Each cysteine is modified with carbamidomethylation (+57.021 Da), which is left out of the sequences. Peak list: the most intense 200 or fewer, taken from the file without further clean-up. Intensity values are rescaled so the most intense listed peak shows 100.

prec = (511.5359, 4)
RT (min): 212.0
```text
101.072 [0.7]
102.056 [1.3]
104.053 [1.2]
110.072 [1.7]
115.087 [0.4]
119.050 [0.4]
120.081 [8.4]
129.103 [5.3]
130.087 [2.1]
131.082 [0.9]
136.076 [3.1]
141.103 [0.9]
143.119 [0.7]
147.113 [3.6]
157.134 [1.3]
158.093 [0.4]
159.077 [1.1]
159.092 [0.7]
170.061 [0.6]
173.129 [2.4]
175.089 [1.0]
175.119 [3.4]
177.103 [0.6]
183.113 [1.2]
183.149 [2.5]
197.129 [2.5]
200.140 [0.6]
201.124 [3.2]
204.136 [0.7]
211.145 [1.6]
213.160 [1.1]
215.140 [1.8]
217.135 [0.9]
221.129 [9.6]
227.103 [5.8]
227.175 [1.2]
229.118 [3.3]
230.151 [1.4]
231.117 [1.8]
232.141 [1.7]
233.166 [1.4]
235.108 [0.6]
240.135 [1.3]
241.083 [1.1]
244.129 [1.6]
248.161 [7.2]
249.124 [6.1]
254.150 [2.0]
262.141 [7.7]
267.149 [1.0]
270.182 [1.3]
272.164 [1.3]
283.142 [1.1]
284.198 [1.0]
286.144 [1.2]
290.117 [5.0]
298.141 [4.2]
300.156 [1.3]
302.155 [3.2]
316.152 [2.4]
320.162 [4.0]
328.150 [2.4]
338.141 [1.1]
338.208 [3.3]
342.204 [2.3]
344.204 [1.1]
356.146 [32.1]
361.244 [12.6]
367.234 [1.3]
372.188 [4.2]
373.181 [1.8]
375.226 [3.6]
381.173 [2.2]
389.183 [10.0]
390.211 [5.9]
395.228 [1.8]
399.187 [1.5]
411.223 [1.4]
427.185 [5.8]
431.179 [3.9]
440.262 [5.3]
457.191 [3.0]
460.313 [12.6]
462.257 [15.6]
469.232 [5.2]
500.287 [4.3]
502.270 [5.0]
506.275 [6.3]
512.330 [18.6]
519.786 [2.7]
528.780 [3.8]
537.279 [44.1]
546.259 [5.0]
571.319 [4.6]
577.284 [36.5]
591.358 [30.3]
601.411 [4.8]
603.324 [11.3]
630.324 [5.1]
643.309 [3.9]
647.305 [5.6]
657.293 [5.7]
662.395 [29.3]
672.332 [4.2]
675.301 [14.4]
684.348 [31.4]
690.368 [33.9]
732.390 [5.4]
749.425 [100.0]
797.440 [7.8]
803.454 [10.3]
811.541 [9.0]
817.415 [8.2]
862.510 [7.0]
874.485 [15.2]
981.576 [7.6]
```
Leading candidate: KQDKPIMQSIALLDSLDK (0.99)
Mods: none | Error: +3.1 ppm | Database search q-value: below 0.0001 | Organism: Toxoplasma gondii | Neutral mass: 2042.114 Da | Residues whose order the peaks leave open: K1-D3, P5-S9
Ions assigned: 101.072 (imm(Q)) | 104.053 (imm(M)) | 120.081 (b2-H2O++) | 129.103 (y1-H2O) | 130.087 (y1-NH3) | 147.113 (y1) | 240.135 (b2-NH3) | 244.129 (y2-H2O) | 262.141 (y2) | 372.188 (b3) | 375.226 (y3) | 462.257 (y4) | 500.287 (b4) | 528.780 (b9++) | 577.284 (y5) | 690.368 (y6) | 803.454 (y7) | 874.485 (y8)

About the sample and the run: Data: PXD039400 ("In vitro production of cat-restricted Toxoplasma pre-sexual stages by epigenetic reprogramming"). Species listed for the study: Homo sapiens and Toxoplasma gondii RH. The sample: strain: RH AP2XII-1 mAID / AP2XI-2 mAID; material: infected human foreskin fibroblast cells; genotype: AP2XII-1 and AP2XI-2 conditional double knockdown (auxin-inducible degron); treatment: indole-3-acetic acid (AP2 depletion); time: 48 h; medium: DMEM with 10% fetal bovine serum. The proteins had been digested by trypsin. Mass spectrometer used: Q Exactive HF.